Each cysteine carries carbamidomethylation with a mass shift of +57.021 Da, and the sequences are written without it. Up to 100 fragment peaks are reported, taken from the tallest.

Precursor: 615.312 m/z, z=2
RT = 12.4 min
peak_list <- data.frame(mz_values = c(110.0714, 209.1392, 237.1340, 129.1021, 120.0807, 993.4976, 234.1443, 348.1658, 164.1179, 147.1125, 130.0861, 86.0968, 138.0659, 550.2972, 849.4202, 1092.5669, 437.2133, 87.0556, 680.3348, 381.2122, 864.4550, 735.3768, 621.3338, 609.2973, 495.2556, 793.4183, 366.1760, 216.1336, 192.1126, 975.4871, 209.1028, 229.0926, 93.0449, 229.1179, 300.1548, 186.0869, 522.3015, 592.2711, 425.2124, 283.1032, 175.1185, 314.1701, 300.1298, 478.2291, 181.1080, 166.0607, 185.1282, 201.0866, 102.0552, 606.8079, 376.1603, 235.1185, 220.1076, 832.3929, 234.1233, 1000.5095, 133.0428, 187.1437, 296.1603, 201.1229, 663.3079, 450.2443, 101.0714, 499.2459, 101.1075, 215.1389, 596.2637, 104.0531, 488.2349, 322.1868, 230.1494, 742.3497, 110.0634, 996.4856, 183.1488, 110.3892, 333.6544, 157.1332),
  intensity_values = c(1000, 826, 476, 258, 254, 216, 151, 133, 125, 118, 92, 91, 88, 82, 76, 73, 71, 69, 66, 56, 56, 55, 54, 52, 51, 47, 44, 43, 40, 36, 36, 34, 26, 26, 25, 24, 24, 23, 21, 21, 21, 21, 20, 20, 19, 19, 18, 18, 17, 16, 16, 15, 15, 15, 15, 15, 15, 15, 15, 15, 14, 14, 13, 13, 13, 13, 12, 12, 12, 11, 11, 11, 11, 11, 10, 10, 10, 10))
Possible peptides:
* HVEAMVEMKR - fairly confident
Chemical formula: C51H88N16O15S2
Share of listed intensity explained: 56%
Bonds covered: 5 of 9
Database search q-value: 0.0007
From protein: Urocanate hydratase (hutU, B5Y9A8)
Residues: 297-306
Precursor neutral mass: 1228.609 Da
Residues the ladder does not order: M5-K9
Labelled peaks:
mz,ion
101.1075,imm. K
102.0552,imm. E
104.0531,imm. M
110.0714,imm. H
175.1185,y1
201.0866,internal EA
201.1229,internal VE-28
209.1392,a2
229.1179,internal VE
237.1340,b2
300.1548,internal VEA
348.1658,b3-18
366.1760,b3
437.2133,b4
488.2349,y8-18(2+)
606.8079,precursor-17(2+)
793.4183,y6
864.4550,y7
975.4871,y8-18
993.4976,y8
1092.5669,y9

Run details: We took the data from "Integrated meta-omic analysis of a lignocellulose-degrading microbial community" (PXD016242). Experimental condition: organism: SEM1b microbial consortium (Ruminiclostridium thermocellum, Coprothermobacter proteolyticus, Methanothermobacter thermautotrophicus and others); material: cells from culture; medium: spruce cellulose medium; time: 18 h. The protein sample was treated with trypsin for digestion. Mass spectrometer Q Exactive, fragmentation HCD.